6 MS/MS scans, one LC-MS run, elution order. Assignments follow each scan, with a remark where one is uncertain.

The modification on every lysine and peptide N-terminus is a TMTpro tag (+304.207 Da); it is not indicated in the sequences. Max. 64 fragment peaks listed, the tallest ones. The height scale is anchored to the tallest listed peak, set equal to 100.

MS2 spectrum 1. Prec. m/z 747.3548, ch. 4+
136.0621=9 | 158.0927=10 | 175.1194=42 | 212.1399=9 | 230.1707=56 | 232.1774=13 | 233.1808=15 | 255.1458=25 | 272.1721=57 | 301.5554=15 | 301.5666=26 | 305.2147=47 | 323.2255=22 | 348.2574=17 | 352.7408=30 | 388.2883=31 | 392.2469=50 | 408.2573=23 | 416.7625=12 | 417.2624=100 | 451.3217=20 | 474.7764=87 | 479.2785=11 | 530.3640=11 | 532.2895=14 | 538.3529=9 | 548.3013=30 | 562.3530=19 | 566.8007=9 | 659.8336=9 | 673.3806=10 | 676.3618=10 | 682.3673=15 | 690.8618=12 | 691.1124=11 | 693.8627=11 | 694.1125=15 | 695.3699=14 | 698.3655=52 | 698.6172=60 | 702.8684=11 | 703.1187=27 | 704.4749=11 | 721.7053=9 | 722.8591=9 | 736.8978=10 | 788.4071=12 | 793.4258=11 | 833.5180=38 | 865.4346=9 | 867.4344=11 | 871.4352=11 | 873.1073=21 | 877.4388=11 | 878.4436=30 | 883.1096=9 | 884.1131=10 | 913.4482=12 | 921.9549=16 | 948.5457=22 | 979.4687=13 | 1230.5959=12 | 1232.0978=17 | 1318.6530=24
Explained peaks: 175.1194 (y1 +R); 272.1721 (y2 +P); 704.4749 (y3 +K); 352.7408 (y3++); 833.5180 (y4 +E); 417.2624 (y4++); 948.5457 (y5 +D); 474.7764 (y5++); 532.2895 (y6++ +D); 392.2469 (b1 +S); 479.2785 (b2 +S); 158.0927 (y1-NH3); 255.1458 (y2-NH3); 408.2573 (y4-H2O++); 566.8007 (y7-H3PO4++); 1318.6530 (y9-H3PO4); 659.8336 (y9-H3PO4++); 548.3013 (b3-H3PO4); 695.3699 (b4-H3PO4); 736.8978 (b8-H3PO4++); 722.8591 (parent-H3PO4++++); 530.3640 (int(KP)); 562.3530 (int(EK)); 305.2147 (intact tag)
Top hit: SSS[+79.9663]FSEEKGES[+79.9663]DDEKPR
Reliability: probable, 85%
Close rivals: SSSFS[+79.9663]EEKGES[+79.9663]DDEKPR (unlikely, 10%)

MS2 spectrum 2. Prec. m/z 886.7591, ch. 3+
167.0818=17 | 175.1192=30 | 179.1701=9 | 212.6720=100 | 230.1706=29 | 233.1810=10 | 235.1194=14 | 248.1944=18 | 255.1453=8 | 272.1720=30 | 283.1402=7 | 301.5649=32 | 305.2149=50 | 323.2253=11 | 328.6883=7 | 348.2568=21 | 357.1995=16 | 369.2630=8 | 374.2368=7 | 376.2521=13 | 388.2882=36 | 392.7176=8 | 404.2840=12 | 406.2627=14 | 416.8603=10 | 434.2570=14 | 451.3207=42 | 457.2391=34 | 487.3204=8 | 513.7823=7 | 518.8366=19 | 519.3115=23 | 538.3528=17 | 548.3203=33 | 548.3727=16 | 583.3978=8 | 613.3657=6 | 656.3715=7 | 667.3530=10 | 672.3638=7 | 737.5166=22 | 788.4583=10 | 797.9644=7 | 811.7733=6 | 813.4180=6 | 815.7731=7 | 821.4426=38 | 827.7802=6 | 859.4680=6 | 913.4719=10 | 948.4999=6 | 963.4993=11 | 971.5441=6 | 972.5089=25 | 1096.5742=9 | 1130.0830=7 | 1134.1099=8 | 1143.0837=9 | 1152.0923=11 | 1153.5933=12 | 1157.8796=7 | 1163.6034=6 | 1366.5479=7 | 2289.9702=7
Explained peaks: 175.1192 (y1 +R); 272.1720 (y2 +P); 859.4680 (y8); 404.2840 (b1 +V); 519.3115 (b2 +D); 656.3715 (b3 +H); 328.6883 (b3++); 357.1995 (b4++ +G); 392.7176 (b5++ +A); 913.4719 (b6 +E); 457.2391 (b6++); 513.7823 (b7++ +I); 255.1453 (y2-NH3); 305.2149 (intact tag)
Top hit: VDHGAEIITQS[+79.9663]PS[+79.9663]RSSVASPR
Reliability: unlikely, 15%
Close rivals: VDHGAEIITQS[+79.9663]PSRSSVAS[+79.9663]PR (unlikely, 15%); VDHGAEIITQSPSRS[+79.9663]SVAS[+79.9663]PR (unlikely, 10%); VDHGAEIITQSPS[+79.9663]RSSVAS[+79.9663]PR (unlikely, 10%); another sequence or form (possible, 50%)

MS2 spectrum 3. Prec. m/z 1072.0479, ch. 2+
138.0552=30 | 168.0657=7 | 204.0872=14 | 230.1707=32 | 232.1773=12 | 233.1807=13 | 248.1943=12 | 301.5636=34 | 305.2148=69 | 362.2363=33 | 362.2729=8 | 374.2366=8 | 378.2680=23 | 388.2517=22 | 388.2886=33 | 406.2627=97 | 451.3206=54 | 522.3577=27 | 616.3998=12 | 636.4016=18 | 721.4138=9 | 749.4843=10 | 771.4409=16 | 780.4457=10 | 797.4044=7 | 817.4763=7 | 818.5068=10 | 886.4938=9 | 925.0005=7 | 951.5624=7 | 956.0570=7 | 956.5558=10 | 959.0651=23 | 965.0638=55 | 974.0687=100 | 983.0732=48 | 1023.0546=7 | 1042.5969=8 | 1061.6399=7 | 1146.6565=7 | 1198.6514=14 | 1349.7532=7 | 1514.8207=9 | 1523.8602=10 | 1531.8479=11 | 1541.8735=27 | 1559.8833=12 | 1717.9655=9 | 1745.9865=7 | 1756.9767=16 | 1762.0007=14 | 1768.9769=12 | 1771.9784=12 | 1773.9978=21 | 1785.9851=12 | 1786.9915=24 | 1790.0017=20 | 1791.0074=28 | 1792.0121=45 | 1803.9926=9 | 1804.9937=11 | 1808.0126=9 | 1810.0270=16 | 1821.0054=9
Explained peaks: 451.3206 (y1 +K); 522.3577 (y2 +A); 636.4016 (y3 +N); 749.4843 (y4 +L); 406.2627 (b1 +T); 616.3998 (b3 +PL); 817.4763 (b5 +SN); 818.5068 (y5-H3PO4); 1061.6399 (y7-H3PO4); 886.4938 (b6-H3PO4); 1042.5969 (b7-H3PO4); 378.2680 (a1); 1023.0546 (parent-H3PO4++); 305.2148 (intact tag)
Top hit: TPLSNS[+79.9663]RSS[+79.9663]LNAK
Reliability: possible, 40%
Close rivals: T[+79.9663]PLSNSRSS[+79.9663]LNAK (unlikely, 25%); TPLSNS[+79.9663]RS[+79.9663]SLNAK (unlikely, 15%); T[+79.9663]PLSNSRS[+79.9663]SLNAK (unlikely, 10%)

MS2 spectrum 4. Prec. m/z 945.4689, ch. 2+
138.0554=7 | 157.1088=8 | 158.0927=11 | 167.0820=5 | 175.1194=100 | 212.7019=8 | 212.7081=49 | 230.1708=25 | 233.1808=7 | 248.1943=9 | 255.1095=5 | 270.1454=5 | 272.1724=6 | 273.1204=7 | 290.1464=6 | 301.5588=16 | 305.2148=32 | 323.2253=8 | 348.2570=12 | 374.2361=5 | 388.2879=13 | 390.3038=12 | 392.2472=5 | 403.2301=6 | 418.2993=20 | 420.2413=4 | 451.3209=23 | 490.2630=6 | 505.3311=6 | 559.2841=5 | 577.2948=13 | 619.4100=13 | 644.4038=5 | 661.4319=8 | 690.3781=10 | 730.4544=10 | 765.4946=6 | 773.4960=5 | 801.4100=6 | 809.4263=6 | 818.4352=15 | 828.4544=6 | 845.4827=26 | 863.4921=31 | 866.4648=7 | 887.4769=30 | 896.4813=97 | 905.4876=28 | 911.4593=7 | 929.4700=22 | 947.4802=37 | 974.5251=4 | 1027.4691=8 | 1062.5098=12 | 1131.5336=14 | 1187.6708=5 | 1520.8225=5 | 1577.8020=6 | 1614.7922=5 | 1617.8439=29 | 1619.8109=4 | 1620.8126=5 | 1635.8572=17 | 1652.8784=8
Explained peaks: 175.1194 (y1 +R); 290.1464 (y2 +D); 403.2301 (y3 +L); 490.2630 (y4 +S); 577.2948 (y5 +S); 690.3781 (y6 +L); 818.4352 (y7 +Q); 947.4802 (y8 +E); 1062.5098 (y9 +D); 418.2993 (b1 +L); 505.3311 (b2 +S); 661.4319 (b3 +R); 157.1088 (y1-H2O); 158.0927 (y1-NH3); 273.1204 (y2-NH3); 559.2841 (y5-H2O); 801.4100 (y7-NH3); 929.4700 (y8-H2O); 1131.5336 (y10-H3PO4); 644.4038 (b3-NH3); 730.4544 (b4-H3PO4); 845.4827 (b5-H3PO4); 974.5251 (b6-H3PO4); 1617.8439 (b12-H3PO4); 809.4263 (b12-H3PO4++); 390.3038 (a1); 896.4813 (parent-H3PO4++); 305.2148 (intact tag)
Top hit: LSRS[+79.9663]DEQLSSLDR
Reliability: confident, 99%
Close rivals: -

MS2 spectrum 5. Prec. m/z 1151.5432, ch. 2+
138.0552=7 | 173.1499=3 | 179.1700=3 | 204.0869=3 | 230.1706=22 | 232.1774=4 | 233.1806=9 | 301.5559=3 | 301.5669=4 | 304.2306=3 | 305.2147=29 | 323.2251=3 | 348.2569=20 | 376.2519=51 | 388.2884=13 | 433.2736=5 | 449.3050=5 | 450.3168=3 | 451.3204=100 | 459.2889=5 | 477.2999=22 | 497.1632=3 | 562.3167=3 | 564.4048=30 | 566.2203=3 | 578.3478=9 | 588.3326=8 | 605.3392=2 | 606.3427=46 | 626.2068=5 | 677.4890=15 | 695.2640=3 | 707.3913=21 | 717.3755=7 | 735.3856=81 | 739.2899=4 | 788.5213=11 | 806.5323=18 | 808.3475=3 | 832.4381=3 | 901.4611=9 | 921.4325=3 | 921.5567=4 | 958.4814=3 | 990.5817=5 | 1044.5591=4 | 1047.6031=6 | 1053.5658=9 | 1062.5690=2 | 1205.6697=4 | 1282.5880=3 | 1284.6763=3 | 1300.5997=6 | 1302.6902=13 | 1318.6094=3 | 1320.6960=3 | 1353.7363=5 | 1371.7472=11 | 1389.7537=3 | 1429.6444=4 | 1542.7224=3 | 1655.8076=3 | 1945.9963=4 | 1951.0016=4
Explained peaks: 451.3204 (y1 +K); 564.4048 (y2 +I); 677.4890 (y3 +L); 806.5323 (y4 +E); 921.5567 (y5 +D); 376.2519 (b1 +A); 477.2999 (b2 +T); 606.3427 (b3 +E); 735.3856 (b4 +E); 832.4381 (b5 +P); 788.5213 (y4-H2O); 990.5817 (y6-H3PO4); 1047.6031 (y7-H3PO4); 1205.6697 (y9-H3PO4); 459.2889 (b2-H2O); 588.3326 (b3-H2O); 717.3755 (b4-H2O); 901.4611 (b6-H3PO4); 958.4814 (b7-H3PO4); 348.2569 (a1); 449.3050 (a2); 578.3478 (a3); 707.3913 (a4); 305.2147 (intact tag)
Top hit: ATEEPS[+79.9663]GTGS[+79.9663]DELIK
Reliability: probable, 95%
Close rivals: -

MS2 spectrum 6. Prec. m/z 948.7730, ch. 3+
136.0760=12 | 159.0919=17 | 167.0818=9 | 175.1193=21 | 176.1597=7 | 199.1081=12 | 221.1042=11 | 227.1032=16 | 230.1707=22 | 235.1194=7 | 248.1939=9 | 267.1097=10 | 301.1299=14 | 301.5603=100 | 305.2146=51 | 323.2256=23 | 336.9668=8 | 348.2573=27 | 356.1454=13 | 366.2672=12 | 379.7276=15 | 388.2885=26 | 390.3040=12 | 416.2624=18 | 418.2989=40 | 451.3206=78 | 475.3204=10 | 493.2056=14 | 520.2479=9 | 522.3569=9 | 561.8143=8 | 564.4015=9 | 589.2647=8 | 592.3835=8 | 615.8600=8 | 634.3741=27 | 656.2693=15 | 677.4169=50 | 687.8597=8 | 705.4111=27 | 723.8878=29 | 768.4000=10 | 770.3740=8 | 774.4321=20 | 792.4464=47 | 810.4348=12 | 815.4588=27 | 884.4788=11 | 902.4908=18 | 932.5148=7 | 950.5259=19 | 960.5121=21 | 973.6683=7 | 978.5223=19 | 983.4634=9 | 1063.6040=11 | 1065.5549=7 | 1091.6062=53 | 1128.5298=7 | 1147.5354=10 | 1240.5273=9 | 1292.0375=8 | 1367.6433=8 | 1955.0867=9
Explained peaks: 451.3206 (y1 +K); 677.4169 (y3 +PE); 418.2989 (b1 +I); 634.3741 (b3 +SE); 705.4111 (b4 +A); 792.4464 (b5 +S); 978.5223 (b6 +W); 1091.6062 (b7 +L); 774.4321 (b5-H2O); 960.5121 (b6-H2O); 390.3040 (a1); 950.5259 (a6); 356.1454 (int(PEE)); 493.2056 (int(PEEH)); 656.2693 (int(PEEHY)); 136.0760 (Y immonium); 159.0919 (W immonium); 305.2146 (intact tag)
Top hit: ISEASWLPEEHYS[+79.9663]SS[+79.9663]PEK
Reliability: unlikely, 25%
Close rivals: ISEASWLPEEHY[+79.9663]SSS[+79.9663]PEK (unlikely, 20%); ISEASWLPEEHYSS[+79.9663]S[+79.9663]PEK (unlikely, 20%); ISEASWLPEEHYS[+79.9663]S[+79.9663]SPEK (unlikely, 10%); another sequence or form (unlikely, 25%)

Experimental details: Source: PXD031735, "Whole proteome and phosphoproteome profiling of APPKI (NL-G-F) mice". Biological source: Mus musculus. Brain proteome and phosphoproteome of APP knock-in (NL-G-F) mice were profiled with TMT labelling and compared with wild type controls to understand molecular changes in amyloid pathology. Conditions of this sample: material: brain. The digestion used trypsin. Spectra were recorded on Q Exactive HF using HCD fragmentation.